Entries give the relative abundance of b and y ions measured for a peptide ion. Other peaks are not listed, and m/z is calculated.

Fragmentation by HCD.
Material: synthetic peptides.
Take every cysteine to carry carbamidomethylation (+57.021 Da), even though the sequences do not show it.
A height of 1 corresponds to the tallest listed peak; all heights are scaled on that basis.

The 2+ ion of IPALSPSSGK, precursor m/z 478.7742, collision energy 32
147.113 : 0.05 "y1"
204.134 : 0.02 "y2"
211.144 : 0.07 "b2"
282.181 : 0.11 "b3"
291.166 : 0.03 "y3"
378.198 : 0.02 "y4"
422.232 : 1.00 "y9++"
475.251 : 0.24 "y5"
562.283 : 0.26 "y6"
675.367 : 0.36 "y7"
746.404 : 0.43 "y8"
843.457 : 0.21 "y9"

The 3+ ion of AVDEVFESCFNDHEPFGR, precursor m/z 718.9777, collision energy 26
171.113 : 0.27 "b2"
175.119 : 0.02 "y1"
232.140 : 0.03 "y2"
286.140 : 0.16 "b3"
415.182 : 0.28 "b4"
476.262 : 0.26 "y4"
514.251 : 0.07 "b5"
559.754 : 0.02 "y9++"
605.304 : 0.06 "y5"
639.770 : 0.08 "y10++"
661.319 : 0.02 "b6"
683.286 : 0.30 "y11++"
742.363 : 0.06 "y6"
747.807 : 0.28 "y12++"
821.341 : 1.00 "y13++"
857.390 : 0.03 "y7"
870.875 : 0.31 "y14++"
935.397 : 0.12 "y15++"
971.433 : 0.04 "y8"
992.910 : 0.53 "y16++"
1118.501 : 0.03 "y9"
1278.532 : 0.01 "y10"
1365.564 : 0.03 "y11"
1494.607 : 0.01 "y12"

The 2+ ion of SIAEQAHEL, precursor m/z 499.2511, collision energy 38
132.102 : 0.03 "y1"
201.123 : 0.83 "b2"
261.145 : 0.04 "y2"
272.160 : 0.10 "b3"
398.203 : 1.00 "y3"
469.241 : 0.26 "y4"
597.299 : 0.11 "y5"
726.342 : 0.11 "y6"
797.379 : 0.59 "y7"

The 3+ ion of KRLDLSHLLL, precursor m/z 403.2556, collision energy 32
132.102 : 0.20 "y1"
245.186 : 0.11 "y2"
425.748 : 1.00 "b7++"
482.290 : 0.24 "b8++"
513.314 : 0.07 "b4"
538.832 : 0.01 "b9++"
582.361 : 0.01 "y5"
626.398 : 0.06 "b5"
713.430 : 0.13 "b6"
850.489 : 0.13 "b7"

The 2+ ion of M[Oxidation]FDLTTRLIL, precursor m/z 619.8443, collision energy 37
132.102 : 0.20 "y1"
245.186 : 0.12 "y2"
295.111 : 0.40 "b2"
410.138 : 0.39 "b3"
441.213 : 0.15 "b7++"
514.371 : 0.07 "y4"
615.419 : 0.27 "y5"
716.466 : 0.79 "y6"
829.551 : 0.75 "y7"
881.419 : 0.19 "b7"
944.578 : 1.00 "y8"
994.503 : 0.09 "b8"
1091.646 : 0.30 "y9"

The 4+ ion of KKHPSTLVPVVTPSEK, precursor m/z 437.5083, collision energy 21
230.624 : 0.06 "y4++"
276.155 : 0.01 "y2"
281.148 : 0.10 "y5++"
330.203 : 0.06 "b9+++"
330.682 : 0.03 "y6++"
363.187 : 0.03 "y3"
380.216 : 0.02 "y7++"
394.256 : 0.02 "b3"
396.740 : 0.07 "b7++"
428.742 : 0.15 "y8++"
429.931 : 0.07 "b12+++"
446.274 : 1.00 "b8++"
460.240 : 0.44 "y4"
494.801 : 0.30 "b9++"
544.335 : 0.81 "b10++"
561.288 : 0.37 "y5"
593.869 : 0.28 "b11++"
644.393 : 0.03 "b12++"
660.356 : 0.36 "y6"
759.425 : 0.03 "y7"
856.477 : 0.02 "y8"
891.541 : 0.04 "b8"

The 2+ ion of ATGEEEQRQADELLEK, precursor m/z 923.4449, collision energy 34
147.113 : 0.57 "y1"
173.092 : 0.15 "b2"
230.114 : 0.02 "b3"
276.155 : 0.63 "y2"
359.156 : 0.09 "b4"
389.239 : 0.47 "y3"
451.204 : 0.02 "b8++"
488.199 : 0.06 "b5"
502.324 : 0.20 "y4"
515.233 : 0.09 "b9++"
550.752 : 0.07 "b10++"
608.265 : 0.37 "b11++"
615.328 : 0.04 "y10++"
617.241 : 0.06 "b6"
631.366 : 0.26 "y5"
672.787 : 0.54 "b12++"
679.849 : 0.05 "y11++"
729.329 : 0.16 "b13++"
744.370 : 0.05 "y12++"
745.300 : 0.05 "b7"
746.393 : 0.05 "y6"
808.892 : 0.02 "y13++"
817.430 : 0.04 "y7"
837.402 : 0.13 "y14++"
850.392 : 0.02 "b15++"
887.926 : 0.09 "y15++"
901.401 : 0.19 "b8"
945.489 : 0.04 "y8"
1029.460 : 0.13 "b9"
1100.497 : 0.17 "b10"
1101.590 : 0.07 "y9"
1215.524 : 0.98 "b11"
1229.648 : 0.07 "y10"
1344.566 : 1.00 "b12"
1358.691 : 0.06 "y11"
1457.650 : 0.53 "b13"
1487.734 : 0.04 "y12"
1570.734 : 0.33 "b14"
1673.798 : 0.04 "y14"
1699.777 : 0.20 "b15"

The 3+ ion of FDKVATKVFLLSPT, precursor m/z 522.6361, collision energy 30
120.066 : 0.03 "y1"
217.118 : 1.00 "y2"
263.103 : 0.08 "b2"
304.150 : 0.11 "y3"
391.198 : 0.07 "b3"
395.727 : 0.02 "b7++"
445.261 : 0.05 "b8++"
490.266 : 0.14 "b4"
518.795 : 0.04 "b9++"
561.303 : 0.10 "b5"
575.337 : 0.09 "b10++"
631.879 : 0.04 "b11++"
662.351 : 0.08 "b6"
675.395 : 0.07 "b12++"
790.446 : 0.05 "b7"
889.514 : 0.03 "b8"
1036.583 : 0.01 "b9"
1149.667 : 0.02 "b10"

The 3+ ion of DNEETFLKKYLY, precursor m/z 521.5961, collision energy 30
182.081 : 0.47 "y1"
230.077 : 0.29 "b2"
295.165 : 0.16 "y2"
357.713 : 0.09 "y5++"
359.120 : 0.04 "b3"
414.255 : 0.12 "y6++"
458.229 : 0.03 "y3"
487.789 : 0.38 "y7++"
538.313 : 1.00 "y8++"
586.324 : 0.15 "y4"
602.834 : 0.47 "y9++"
634.812 : 0.02 "b10++"
667.356 : 0.68 "y10++"
714.419 : 0.17 "y5"
724.377 : 0.11 "y11++"
827.503 : 0.14 "y6"
974.571 : 0.05 "y7"
1075.619 : 0.03 "y8"

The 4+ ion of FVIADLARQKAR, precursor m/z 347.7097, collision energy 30
175.119 : 0.09 "y1"
246.156 : 0.02 "y2"
247.144 : 0.05 "b2"
319.858 : 0.01 "y8+++"
329.709 : 0.02 "y5++"
360.228 : 0.02 "b3"
365.228 : 0.17 "y6++"
374.251 : 0.01 "y3"
421.770 : 0.39 "y7++"
479.283 : 0.33 "y8++"
502.310 : 0.02 "y4"
514.802 : 1.00 "y9++"
571.344 : 0.16 "y10++"
571.838 : 0.06 "b10++"

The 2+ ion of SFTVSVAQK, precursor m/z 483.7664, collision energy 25
147.113 : 0.04 "y1"
235.108 : 0.34 "b2"
275.171 : 0.04 "y2"
336.155 : 0.12 "b3"
346.208 : 0.08 "y3"
366.716 : 0.04 "y7++"
440.250 : 0.04 "y8++"
445.277 : 0.06 "y4"
532.309 : 0.44 "y5"
631.377 : 0.30 "y6"
732.425 : 1.00 "y7"

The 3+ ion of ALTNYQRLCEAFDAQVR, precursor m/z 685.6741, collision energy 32
175.119 : 0.18 "y1"
185.128 : 0.29 "b2"
274.187 : 0.03 "y2"
286.176 : 0.03 "b3"
368.193 : 0.03 "y6++"
402.246 : 0.03 "y3"
473.283 : 0.35 "y4"
588.310 : 0.24 "y5"
682.841 : 0.15 "y11++"
691.341 : 0.06 "b6"
735.378 : 0.29 "y6"
746.870 : 0.29 "y12++"
806.416 : 0.18 "y7"
828.402 : 0.47 "y13++"
885.423 : 0.56 "y14++"
891.417 : 0.06 "b15++"
935.458 : 0.12 "y8"
935.947 : 1.00 "y15++"
940.952 : 0.06 "b16++"
1095.489 : 0.09 "y9"
1208.573 : 0.03 "y10"

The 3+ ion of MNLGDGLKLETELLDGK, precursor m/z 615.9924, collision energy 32
147.113 : 0.09 "y1"
204.134 : 0.60 "y2"
246.091 : 1.00 "b2"
319.161 : 0.38 "y3"
359.175 : 0.10 "b3"
432.245 : 0.19 "y4"
545.329 : 0.18 "y5"
573.324 : 0.15 "y10++"
629.866 : 0.03 "y11++"
658.377 : 0.25 "y12++"
674.372 : 0.08 "y6"
701.329 : 0.02 "b7"
715.891 : 0.17 "y13++"
744.401 : 0.87 "y14++"
775.420 : 0.22 "y7"
800.943 : 0.72 "y15++"
829.424 : 0.01 "b8"
857.965 : 0.48 "y16++"
904.462 : 0.22 "y8"
942.508 : 0.04 "b9"
1017.546 : 0.29 "y9"
1145.641 : 0.11 "y10"
1315.747 : 0.02 "y12"
1487.795 : 0.02 "y14"

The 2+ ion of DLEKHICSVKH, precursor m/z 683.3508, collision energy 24
156.077 : 1.00 "y1"
229.118 : 0.06 "b2"
284.172 : 0.13 "y2"
358.161 : 0.07 "b3"
383.240 : 0.02 "y3"
440.727 : 0.04 "y7++"
470.272 : 0.05 "y4"
486.256 : 0.03 "b4"
504.774 : 0.16 "y8++"
541.769 : 0.02 "b9++"
569.295 : 0.14 "y9++"
605.816 : 0.19 "b10++"
623.315 : 0.03 "b5"
625.837 : 0.23 "y10++"
630.303 : 0.15 "y5"
736.399 : 0.12 "b6"
743.387 : 0.10 "y6"
880.446 : 0.28 "y7"
896.429 : 0.07 "b7"
983.461 : 0.04 "b8"
1008.541 : 0.04 "y8"
1082.530 : 0.24 "b9"
1137.583 : 0.02 "y9"
1210.625 : 0.53 "b10"